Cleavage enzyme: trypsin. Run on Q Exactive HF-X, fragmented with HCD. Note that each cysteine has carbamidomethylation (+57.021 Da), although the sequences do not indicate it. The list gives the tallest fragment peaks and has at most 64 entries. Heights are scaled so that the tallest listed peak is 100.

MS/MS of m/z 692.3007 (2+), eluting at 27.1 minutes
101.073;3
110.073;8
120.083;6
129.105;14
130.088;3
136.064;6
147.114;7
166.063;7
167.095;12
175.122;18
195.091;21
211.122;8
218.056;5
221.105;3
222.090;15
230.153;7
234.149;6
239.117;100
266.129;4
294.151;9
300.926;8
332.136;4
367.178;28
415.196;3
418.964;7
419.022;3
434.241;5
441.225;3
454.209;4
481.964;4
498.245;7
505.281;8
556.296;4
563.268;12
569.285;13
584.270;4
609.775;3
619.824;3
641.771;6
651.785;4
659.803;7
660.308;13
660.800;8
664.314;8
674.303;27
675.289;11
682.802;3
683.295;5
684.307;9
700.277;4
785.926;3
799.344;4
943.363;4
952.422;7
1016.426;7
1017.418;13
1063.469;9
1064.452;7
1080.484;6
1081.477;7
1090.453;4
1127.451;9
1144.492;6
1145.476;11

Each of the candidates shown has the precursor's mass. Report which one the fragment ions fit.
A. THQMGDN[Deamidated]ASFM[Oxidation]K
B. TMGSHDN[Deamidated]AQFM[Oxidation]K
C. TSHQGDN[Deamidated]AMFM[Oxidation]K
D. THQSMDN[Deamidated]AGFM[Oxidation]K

It is D, THQSMDN[Deamidated]AGFM[Oxidation]K. How many b and y ions match? 9 for A, 6 for B, 6 for C and 15 for D.

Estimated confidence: 99%
Peak labels: immonium Q at 101.073 | immonium H at 110.073 | immonium F at 120.083 | y1-H2O+ at 129.105 | y1-NH3+ at 130.088 | y1+ at 147.114 | a2+ at 211.122 | b2-H2O+ at 221.105 | y2-CH4SO+ at 230.153 | b2+ at 239.117 | int(HQ) at 266.129 | y2+ at 294.151 | b3+ at 367.178 | y3+ at 441.225 | b4+ at 454.209 | y4+ at 498.245 | y5-CH4SO+ at 505.281 | y5+ at 569.285 | y11-CH4SO++ at 609.775 | y11++ at 641.771 | prec-H2O++ at 683.295 | y6+ at 684.307 | b6+ at 700.277 | y7+ at 799.344 | b9+ at 943.363 | y9+ at 1017.418 | y10-CH4SO+ at 1081.477 | b10+ at 1090.453 | y10-H2O+ at 1127.451 | y10+ at 1145.476